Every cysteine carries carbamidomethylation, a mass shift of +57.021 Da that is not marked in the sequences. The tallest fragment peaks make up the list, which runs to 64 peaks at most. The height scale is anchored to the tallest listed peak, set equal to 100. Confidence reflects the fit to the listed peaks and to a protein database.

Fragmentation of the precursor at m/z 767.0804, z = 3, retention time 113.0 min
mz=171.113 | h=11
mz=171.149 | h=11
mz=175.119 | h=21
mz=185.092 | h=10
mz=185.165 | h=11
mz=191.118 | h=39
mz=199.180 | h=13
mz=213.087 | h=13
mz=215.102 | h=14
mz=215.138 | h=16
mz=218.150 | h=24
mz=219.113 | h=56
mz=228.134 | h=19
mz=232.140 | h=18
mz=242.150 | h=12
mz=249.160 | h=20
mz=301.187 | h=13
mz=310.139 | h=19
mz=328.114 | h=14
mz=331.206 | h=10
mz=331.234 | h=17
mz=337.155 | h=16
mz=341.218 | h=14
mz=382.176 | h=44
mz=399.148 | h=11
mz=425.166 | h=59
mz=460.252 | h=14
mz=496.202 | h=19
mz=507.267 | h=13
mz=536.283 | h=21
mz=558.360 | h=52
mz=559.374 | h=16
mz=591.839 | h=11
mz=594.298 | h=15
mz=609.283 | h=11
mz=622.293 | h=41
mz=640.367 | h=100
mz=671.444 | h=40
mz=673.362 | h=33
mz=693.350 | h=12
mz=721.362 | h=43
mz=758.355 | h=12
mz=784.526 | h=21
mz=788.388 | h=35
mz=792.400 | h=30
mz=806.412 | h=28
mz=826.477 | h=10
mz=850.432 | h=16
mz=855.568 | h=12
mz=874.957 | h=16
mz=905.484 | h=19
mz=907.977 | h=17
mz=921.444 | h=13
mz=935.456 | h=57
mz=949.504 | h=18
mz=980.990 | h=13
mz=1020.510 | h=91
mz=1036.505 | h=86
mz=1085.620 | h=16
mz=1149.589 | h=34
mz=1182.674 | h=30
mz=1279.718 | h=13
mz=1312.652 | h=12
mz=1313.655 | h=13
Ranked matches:
#1 VDAAQHVALDPPDDALLGAVLAK (0.99)
Modified residues: none
Formula: C102H167N27O33
Precursor error: -1.1 ppm
Matched intensity: 51%
Bonds covered: 14 of 22
Protein: Chromosomal replication initiator protein DnaA domain-containing protein (SPO1118, Q5LUD6)
Location: 141-163
Taxon: Ruegeria pomeroyi
Observed mass: 2298.219 Da
Order not fixed by the main ion series: V1-D2, A3-H6, G18-V20, A22-K23
Interpreted peaks:
171.113	int(VA)
185.092	int(DP-CO)
213.087	int(DP)
215.102	b2
218.150	y2
228.134	int(GAV)
242.150	int(LGA)
310.139	int(DPP)
328.114	int(PDD)
331.234	y3
341.218	int(LGAV)
399.148	int(PDDA)
425.166	int(DPPD)
496.202	int(PPDDA)
558.360	y6
591.839	y12++
594.298	a6
609.283	int(PPDDAL)
622.293	b6
640.367	y13++
671.444	y7
721.362	b7
758.355	b15++
784.526	y8
792.400	b8
855.568	y9
905.484	b9
1020.510	b10
1085.620	y11
1182.674	y12
1279.718	y13
Probable co-eluting peptide: AFYLTFDNVEVGR (2+, m/z 765.88): y1 175.119, b2 219.113, y2 232.140, y3 331.206, b3 382.176, y4 460.252, y6 673.362, y7 788.388, y8 935.456, y9 1036.505, y10 1149.589, y11 1312.652

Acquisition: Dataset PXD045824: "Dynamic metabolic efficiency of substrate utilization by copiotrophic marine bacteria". The study covers Alteromonas macleodii and Ruegeria pomeroyi DSS-3. The sample: strain: DSS-3; material: cells; medium: glucose + acetate. enzyme=trypsin. Source instrument: Orbitrap Fusion.